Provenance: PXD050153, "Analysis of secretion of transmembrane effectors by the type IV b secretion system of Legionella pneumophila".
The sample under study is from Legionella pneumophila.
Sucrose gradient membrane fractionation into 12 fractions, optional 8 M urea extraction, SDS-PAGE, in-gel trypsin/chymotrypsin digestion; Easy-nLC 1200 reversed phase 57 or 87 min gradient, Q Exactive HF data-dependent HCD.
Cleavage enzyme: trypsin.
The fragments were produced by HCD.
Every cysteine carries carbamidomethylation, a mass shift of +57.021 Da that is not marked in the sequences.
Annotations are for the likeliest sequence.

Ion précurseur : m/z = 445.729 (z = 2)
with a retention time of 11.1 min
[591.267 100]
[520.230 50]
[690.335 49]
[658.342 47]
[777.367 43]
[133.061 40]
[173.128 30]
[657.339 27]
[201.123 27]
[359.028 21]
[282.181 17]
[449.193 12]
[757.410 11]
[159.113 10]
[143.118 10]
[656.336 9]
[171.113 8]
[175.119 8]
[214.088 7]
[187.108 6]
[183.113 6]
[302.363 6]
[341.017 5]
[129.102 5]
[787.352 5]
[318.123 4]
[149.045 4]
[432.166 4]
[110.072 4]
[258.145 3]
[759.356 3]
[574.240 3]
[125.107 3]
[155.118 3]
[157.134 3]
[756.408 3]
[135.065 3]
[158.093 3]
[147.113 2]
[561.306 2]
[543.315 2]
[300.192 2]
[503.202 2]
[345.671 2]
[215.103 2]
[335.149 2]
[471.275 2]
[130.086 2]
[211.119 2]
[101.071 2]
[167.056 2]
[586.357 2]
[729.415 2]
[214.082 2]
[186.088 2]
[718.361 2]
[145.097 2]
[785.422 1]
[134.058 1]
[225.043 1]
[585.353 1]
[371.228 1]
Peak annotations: 175.119: y1 | 335.149: y2 | 449.193: y3 | 520.230: y4 | 591.267: y5 | 690.335: y6 | 345.671: y6(2+) | 777.367: y7 | 201.123: b2 | 300.192: b3 | 371.228: b4 | 158.093: y1-17 | 318.123: y2-17 | 432.166: y3-17 | 503.202: y4-17 | 574.240: y5-17 | 759.356: y7-18 | 183.113: b2-18 | 282.181: b3-18 | 173.128: a2 | 143.118: int VA-28 | 159.113: int SV-28 | 171.113: int VA | 186.088: int AN | 187.108: int SV | 258.145: int SVA
Assignment: LSVAANCR, very high
PTMs: only the fixed ones | Monoisotopic mass: 889.4440 Da | Bond coverage: 7 of 7 | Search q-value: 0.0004 | Neutral mass: 889.443 Da | Stretches of unproven order: none